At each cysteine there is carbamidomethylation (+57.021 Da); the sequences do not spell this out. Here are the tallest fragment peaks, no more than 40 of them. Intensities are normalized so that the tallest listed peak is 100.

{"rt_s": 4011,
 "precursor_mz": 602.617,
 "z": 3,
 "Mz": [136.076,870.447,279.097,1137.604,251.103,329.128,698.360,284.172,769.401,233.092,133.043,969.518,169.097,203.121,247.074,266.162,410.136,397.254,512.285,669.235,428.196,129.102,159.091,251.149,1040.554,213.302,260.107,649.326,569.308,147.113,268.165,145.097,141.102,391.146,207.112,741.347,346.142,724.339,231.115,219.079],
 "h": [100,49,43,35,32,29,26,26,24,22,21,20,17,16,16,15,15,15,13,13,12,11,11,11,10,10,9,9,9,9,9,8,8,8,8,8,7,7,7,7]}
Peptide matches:
- YDMVCPAVTAWDLHK - 0.99
Formula: C81H120N20O23S2
Matched intensity: 91%
Bond coverage: 13 of 14
Source protein: Proline iminopeptidase (DPMN_057837, A0A9D4HFD0)
Position in protein: 295-309
Order not shown by the fragments: Y1-D2
Annotation:
129.10	y1-H2O
133.04	Imm-C(cam)
136.08	Imm-Y
141.10	PA-CO internal
147.11	y1
159.09	Imm-W
169.10	PA internal
203.12	MV-CO internal
219.08	DM-CO internal
231.12	MV internal
247.07	DM internal
251.10	a2
251.15	LH internal
260.11	VC internal
266.16	y2-H2O
268.17	PAV internal
279.10	b2
284.17	y2
329.13	CPA internal
346.14	DMV internal
391.15	MVC internal
397.25	y3
410.14	b3
428.20	VCPA internal
512.29	y4
569.31	y10++
649.33	y11++
669.24	b5
698.36	y5
769.40	y6
870.45	y7
969.52	y8
1040.55	y9
1137.60	y10

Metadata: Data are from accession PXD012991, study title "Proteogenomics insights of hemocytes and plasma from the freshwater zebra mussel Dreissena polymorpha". Organism(s): Dreissena polymorpha. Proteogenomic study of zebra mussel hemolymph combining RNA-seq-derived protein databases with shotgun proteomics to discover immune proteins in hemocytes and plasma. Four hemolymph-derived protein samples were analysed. Proteolysis was carried out with trypsin. Note that the instrument was Q Exactive.